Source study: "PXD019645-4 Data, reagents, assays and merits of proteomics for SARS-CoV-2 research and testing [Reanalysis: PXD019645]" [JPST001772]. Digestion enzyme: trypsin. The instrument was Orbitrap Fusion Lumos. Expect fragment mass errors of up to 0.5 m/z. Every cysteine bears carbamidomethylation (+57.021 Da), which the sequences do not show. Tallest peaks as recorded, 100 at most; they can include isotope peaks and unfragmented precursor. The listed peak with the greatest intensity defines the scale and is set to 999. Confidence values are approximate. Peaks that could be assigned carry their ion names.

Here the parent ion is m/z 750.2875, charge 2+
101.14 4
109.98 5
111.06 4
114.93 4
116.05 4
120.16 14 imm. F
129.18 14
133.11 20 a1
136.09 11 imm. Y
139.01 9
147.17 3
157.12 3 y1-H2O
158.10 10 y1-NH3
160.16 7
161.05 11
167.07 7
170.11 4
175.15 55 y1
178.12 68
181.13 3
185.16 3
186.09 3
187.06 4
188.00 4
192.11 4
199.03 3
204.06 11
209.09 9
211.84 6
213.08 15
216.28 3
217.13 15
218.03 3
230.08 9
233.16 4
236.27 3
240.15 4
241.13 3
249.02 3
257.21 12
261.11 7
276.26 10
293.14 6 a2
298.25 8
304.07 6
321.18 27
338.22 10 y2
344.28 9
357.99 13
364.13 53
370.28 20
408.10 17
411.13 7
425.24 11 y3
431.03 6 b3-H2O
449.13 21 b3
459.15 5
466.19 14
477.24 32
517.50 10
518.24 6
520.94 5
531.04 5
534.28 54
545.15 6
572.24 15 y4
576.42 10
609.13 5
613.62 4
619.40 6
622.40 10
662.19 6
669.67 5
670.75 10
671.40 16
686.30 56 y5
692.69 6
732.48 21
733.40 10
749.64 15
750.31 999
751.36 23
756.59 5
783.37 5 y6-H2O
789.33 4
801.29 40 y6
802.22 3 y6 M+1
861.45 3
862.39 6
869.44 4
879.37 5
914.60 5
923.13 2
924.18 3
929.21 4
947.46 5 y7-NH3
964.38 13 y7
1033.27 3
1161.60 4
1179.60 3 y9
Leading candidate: CCQSYDNFSYR (high, 99%)
Mods: only the fixed ones
Formula: C62H86N18O22S2
Precursor mass error: -0.1 ppm
Share of listed intensity explained: 15%
Observed mass: 1498.560 Da